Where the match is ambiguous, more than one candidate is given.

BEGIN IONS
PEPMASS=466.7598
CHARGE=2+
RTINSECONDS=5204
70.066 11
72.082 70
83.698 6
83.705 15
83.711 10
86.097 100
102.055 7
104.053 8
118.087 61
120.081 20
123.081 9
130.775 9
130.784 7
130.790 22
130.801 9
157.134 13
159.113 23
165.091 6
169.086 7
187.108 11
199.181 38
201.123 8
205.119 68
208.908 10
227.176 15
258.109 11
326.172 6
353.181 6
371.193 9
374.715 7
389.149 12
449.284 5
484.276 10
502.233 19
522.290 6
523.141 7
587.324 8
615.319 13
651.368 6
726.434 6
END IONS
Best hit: ILAGEMLSV
Probability: 0.99
Monoisotopic mass: 931.5049 Da; Error: +0.2 ppm; Share of listed intensity explained: 65%; Bonds covered: 5 of 8; From protein: T-complex protein 1 subunit gamma (CCT3, P49368); Residues: 100-108; Taxon: Homo sapiens; Neutral mass: 931.505 Da
Annotation: 72.082 (Imm-V), 86.097 (Imm-L/I), 102.055 (Imm-E), 104.053 (Imm-M), 118.087 (y1), 187.108 (y2-H2O), 199.181 (a2), 201.123 (internal-LS), 205.119 (y2), 227.176 (b2), 258.109 (internal-AGE), 371.193 (internal-LAGE), 389.149 (internal-AGEM), 484.276 (b5), 587.324 (a6), 615.319 (b6)

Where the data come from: The sample comes from Homo sapiens. The sample: material: leukemic blasts; clinical group: acute myeloid leukemia; extract: MHC class I peptides. Which protease was used? None; the peptides were measured undigested. Analysis was carried out on Q Exactive HF.